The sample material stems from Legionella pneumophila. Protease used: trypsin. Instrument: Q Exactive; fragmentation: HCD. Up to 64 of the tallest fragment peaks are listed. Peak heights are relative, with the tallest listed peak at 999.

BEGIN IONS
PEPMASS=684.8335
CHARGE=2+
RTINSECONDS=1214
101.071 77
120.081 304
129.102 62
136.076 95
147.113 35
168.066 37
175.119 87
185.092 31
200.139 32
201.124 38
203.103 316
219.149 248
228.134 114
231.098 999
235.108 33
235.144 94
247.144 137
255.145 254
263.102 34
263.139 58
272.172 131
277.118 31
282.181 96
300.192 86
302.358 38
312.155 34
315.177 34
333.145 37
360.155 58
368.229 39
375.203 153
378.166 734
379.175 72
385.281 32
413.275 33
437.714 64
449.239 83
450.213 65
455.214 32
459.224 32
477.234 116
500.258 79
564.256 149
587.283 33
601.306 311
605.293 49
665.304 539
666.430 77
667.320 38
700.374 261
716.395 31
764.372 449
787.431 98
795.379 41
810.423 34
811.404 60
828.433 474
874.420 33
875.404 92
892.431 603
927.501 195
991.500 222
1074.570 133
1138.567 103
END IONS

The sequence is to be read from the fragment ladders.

From precursor m/z 684.8335 and charge 2+, the neutral mass comes to 1367.652 Da.

Reading from the C-terminal end, the y series starts at water plus a proton (19.018):
y1 175.119: +156.101 = R
y3 379.175: +204.056 = possibly G + M(+15.99)
y4 450.213: +71.038 = A
y5 564.256: +114.043 = N
y6 665.304: +101.048 = T
y7 764.372: +99.068 = V
y8 892.431: +128.059 = Q
y9 991.500: +99.069 = V
y10 1138.567: +147.067 = F
MH+ minus the last y ion: 230.09 = possibly E + T, or M + V

Reading the b ions from the N-terminus, with a proton (1.007) as the start:
b2 231.098: +230.091 = possibly E + T, or M + V
b3 378.166: +147.068 = F
b4 477.234: +99.068 = V
b5 605.293: +128.059 = Q

From these steps alone: <gap 230.091>FVQVTNA<gap 204.056>R.

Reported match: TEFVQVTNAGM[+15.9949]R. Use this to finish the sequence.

- TE: calculated 230.090, observed 230.091
- GM[+15.9949]: calculated 204.057, observed 204.056
Calculated mass 1367.650 Da; observed 1367.652 Da.

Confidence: 99%
Ion assignments:
immonium Q: 101.071
immonium F: 120.081
y1: 175.119
internal-VQ-28: 200.139
internal-VT: 201.124
a2: 203.103
internal-FV-28: 219.149
internal-VQ: 228.134
b2: 231.098
internal-FV: 247.144
internal-EF: 277.118
y3-64: 315.177
b3-18: 360.155
internal-FVQ: 375.203
b3: 378.166
y3: 379.175
y8-18^2: 437.714
a4: 449.239
y4: 450.213
b4-18: 459.224
b4: 477.234
y5-64: 500.258
y5: 564.256
b5-18: 587.283
y6-64: 601.306
b5: 605.293
y6: 665.304
y7-64: 700.374
y7: 764.372
y8-64: 828.433
y8-18: 874.420
y8-17: 875.404
y8: 892.431
y9-64: 927.501
y9: 991.500
y10-64: 1074.570
y10: 1138.567